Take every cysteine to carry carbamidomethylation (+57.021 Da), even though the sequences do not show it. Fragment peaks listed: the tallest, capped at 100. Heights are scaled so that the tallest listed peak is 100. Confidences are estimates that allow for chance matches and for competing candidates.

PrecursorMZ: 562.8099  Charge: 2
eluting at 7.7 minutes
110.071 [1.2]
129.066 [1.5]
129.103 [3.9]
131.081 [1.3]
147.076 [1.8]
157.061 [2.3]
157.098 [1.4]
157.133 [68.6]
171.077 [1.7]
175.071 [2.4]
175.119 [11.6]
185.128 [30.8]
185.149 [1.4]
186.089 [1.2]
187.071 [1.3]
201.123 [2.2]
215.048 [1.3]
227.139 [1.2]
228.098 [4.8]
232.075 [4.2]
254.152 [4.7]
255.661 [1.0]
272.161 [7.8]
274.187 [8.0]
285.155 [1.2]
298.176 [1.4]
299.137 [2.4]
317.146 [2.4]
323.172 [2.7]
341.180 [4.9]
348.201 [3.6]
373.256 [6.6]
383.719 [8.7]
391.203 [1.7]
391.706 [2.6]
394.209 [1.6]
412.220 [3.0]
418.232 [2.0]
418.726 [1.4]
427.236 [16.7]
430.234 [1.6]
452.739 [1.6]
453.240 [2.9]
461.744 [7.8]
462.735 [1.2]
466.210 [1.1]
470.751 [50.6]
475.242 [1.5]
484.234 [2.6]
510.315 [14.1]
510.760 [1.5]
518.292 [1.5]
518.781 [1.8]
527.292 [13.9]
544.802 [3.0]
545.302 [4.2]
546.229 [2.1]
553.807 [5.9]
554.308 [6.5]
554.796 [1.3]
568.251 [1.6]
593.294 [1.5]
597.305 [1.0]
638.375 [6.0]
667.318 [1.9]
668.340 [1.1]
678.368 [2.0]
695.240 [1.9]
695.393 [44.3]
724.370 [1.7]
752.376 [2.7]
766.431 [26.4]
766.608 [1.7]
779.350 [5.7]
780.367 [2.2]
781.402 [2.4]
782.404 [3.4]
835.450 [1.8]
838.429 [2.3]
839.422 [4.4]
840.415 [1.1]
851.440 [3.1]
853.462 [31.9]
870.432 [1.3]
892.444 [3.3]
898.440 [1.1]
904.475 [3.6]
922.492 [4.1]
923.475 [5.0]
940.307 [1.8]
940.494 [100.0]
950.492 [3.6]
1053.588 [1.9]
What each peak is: {"immonium H": 110.071, "int AG": 129.066, "int SS-CO": 147.076, "int SS-H2O": 157.061, "a2": 157.133, "int SS": 175.071, "y1": 175.119, "b2": 185.128, "int GQ": 186.089, "int LS": 201.123, "b3-H2O": 254.152, "b3": 272.161, "y2": 274.187, "b4-H2O": 341.180, "y6++": 348.201, "y3": 373.256, "y7++": 383.719, "b5-H2O": 412.220, "y8-H2O++": 418.232, "y8-NH3++": 418.726, "y8++": 427.236, "b5": 430.234, "y9-H2O++": 461.744, "y9++": 470.751, "y4": 510.315, "y10-H2O++": 518.292, "y10-NH3++": 518.781, "y10++": 527.292, "prec-H2O++": 553.807, "prec-H2O++ isotope": 554.308, "y5": 638.375, "y6-NH3": 678.368, "y6": 695.393, "y7": 766.431, "y8-H2O": 835.450, "b9": 851.440, "y8": 853.462, "y9-H2O": 922.492, "y9-NH3": 923.475, "y9": 940.494, "y10": 1053.588}
Putative peptide: ALSSAGQHVVR
Probability: 0.99
Chemical formula: C47H81N17O15
Intensity explained: 82%
Cleavages seen: 10 of 10
Taxon: Rattus norvegicus

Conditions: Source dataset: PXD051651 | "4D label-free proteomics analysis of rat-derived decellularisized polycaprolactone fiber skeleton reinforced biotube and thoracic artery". The sample was taken from Rattus norvegicus. The study profiles the proteins in two decellularized rat-derived scaffolds to judge their capacity to induce vascular regeneration as vascular grafts. It compares a decellularized polycaprolactone fiber skeleton reinforced biotube with decellularized thoracic artery using label-free proteomics. Recorded for this sample: material: decellularized polycaprolactone fiber reinforced biotube. Digested with trypsin. Instrument: Orbitrap Fusion, HCD.